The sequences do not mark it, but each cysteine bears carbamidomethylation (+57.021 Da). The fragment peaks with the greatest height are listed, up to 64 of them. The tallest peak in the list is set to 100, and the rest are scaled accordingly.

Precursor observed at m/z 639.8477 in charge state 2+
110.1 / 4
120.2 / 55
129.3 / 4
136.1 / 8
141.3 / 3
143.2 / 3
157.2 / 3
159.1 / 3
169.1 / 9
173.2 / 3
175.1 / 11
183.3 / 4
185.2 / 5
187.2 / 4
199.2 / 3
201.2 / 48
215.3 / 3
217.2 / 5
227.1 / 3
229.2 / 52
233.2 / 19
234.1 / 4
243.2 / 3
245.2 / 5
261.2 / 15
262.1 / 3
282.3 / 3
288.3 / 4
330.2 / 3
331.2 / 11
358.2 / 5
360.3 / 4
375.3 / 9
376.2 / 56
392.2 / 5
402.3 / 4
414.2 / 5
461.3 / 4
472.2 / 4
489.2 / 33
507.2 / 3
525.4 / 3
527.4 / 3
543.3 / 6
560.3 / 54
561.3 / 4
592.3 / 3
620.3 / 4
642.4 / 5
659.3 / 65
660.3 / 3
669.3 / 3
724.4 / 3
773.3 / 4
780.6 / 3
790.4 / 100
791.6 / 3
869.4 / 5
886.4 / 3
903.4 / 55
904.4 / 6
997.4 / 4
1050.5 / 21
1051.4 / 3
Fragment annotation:
y1	175.1
y2	288.3
y3	375.3
y5	560.3
y6	659.3
y6^2	330.2
y7	790.4
y8	903.4
y9	1050.5
b2	229.2
b3	376.2
b5	620.3
y1-18	157.2
y5-17	543.3
y6-17	642.4
a2	201.2
a4	461.3
a5	592.3
y4 or b4	489.2
immonium F	120.2
y5 13C	561.3
y6 13C	660.3
y7 13C	791.6
y9 13C	1051.4
Proposed peptide: DLFLMVANSLR (confidence 99%)
Mods: none
Share of listed intensity explained: 76%
Bond coverage: 8 of 10
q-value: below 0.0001
Neutral mass: 1277.681 Da

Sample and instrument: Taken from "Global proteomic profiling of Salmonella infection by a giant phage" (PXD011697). Sample organism: Salmonella phage SPN3US. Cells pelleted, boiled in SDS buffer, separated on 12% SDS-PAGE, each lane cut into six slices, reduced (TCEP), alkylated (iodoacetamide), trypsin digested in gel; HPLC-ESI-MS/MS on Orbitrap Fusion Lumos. The sample: material: cells; medium: M9CA medium with glucose. Proteolysis: trypsin. Note that the instrument was Orbitrap Fusion Lumos. Fragment m/z values are accurate only to about 0.5.